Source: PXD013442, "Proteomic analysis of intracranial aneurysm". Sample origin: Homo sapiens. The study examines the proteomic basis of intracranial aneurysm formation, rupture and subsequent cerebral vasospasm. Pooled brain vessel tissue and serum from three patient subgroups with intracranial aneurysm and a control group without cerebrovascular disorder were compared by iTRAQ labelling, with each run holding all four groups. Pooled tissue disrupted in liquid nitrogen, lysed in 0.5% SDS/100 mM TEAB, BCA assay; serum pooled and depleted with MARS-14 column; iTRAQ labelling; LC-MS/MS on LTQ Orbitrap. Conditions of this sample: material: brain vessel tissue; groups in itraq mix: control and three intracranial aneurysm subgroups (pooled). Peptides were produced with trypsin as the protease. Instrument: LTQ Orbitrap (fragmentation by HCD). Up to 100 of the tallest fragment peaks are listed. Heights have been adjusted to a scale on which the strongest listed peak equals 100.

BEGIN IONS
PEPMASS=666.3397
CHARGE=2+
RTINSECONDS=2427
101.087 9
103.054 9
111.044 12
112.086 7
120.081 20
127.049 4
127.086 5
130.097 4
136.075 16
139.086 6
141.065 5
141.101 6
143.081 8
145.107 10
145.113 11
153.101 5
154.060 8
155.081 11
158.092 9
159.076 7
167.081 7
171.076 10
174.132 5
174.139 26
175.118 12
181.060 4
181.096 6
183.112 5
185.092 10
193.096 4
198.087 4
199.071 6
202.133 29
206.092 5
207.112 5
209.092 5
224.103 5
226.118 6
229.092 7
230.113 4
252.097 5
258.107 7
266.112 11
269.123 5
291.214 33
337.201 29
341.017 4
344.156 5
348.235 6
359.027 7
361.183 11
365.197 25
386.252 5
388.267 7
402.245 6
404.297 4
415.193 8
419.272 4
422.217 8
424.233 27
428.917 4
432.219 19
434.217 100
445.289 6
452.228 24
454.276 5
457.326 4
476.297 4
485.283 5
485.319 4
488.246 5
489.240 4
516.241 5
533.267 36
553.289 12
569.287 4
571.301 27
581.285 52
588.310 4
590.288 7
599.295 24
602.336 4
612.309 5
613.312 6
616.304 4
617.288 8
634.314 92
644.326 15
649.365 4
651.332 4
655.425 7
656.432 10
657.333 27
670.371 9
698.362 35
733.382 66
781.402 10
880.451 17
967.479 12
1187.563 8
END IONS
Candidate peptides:
1. [iTRAQ4plex]-GYSFVTTAE[Carbamidomethyl]R [0.90]
Modifications: an iTRAQ 4-plex tag on the N-terminus and carbamidomethylation on E9
Formula: C56[13C]3H90N15[15N]O19
Calculated monoisotopic mass: 1330.6639 Da
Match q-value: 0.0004
Stretches of unproven order: none
Annotation: 434.217: b3-H2O, 634.314: y5, 733.382: y6, 581.285: b4-H2O, 533.267: y4, 698.362: b5, 337.201: a2, 202.133: b1, 657.333: prec-H2O++, 424.233: a3, 571.301: a4, 174.139: a1, 365.197: b2, 452.228: b3, 599.295: b4, 120.081: immonium F, 432.219: y3, 880.451: y7, 136.075: immonium Y, 175.118: y1, 967.479: y8, 361.183: y2, 781.402: b6-H2O, 158.092: y1-NH3, 670.371: a5, 617.288: y5-NH3, 415.193: y3-NH3, 112.086: immonium R-NH3, 258.107: int AE[Carbamidomethyl], 516.241: y4-NH3, 344.156: y2-NH3, 616.304: y5-H2O, 230.113: int AE[Carbamidomethyl]-CO